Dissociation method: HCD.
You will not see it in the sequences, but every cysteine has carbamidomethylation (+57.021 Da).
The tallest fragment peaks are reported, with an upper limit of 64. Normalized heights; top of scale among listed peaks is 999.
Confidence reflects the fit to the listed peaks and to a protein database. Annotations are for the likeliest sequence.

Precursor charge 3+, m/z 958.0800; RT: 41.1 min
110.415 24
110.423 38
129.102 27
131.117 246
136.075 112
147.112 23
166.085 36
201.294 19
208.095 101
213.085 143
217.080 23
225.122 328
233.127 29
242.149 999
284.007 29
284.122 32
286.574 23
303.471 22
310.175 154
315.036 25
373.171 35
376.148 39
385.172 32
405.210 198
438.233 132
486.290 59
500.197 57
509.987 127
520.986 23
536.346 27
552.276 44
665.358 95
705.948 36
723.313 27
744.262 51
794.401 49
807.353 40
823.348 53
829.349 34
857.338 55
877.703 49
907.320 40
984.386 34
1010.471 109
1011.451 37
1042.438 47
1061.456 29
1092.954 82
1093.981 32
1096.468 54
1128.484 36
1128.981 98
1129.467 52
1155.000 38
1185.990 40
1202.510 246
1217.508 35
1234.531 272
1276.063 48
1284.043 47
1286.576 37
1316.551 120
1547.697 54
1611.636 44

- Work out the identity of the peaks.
  y1 at 147.11, y2 at 310.18, y4 at 438.23, y5 at 552.28, y6 at 665.36, y7 at 794.40, y9 at 1010.47, y18 2+ at 1042.44, y19 2+ at 1092.95, y20 2+ at 1128.48, y21 2+ at 1185.99, y22 2+ at 1234.53, y22 3+ at 823.35, y23 3+ at 877.70, b2 at 242.15, b3 at 405.21, y1-H2O at 129.10, y14-CH4SO at 1547.70, b2-NH3 at 225.12, internal PD at 213.09, internal TD at 217.08, internal PDA at 284.12, internal YPD at 376.15, internal PDAT at 385.17, internal PDATD at 500.20, Y immonium at 136.08

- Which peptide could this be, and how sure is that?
    IQYPDATDEDITSHM(+15.99)ESEELNGAYK | very strong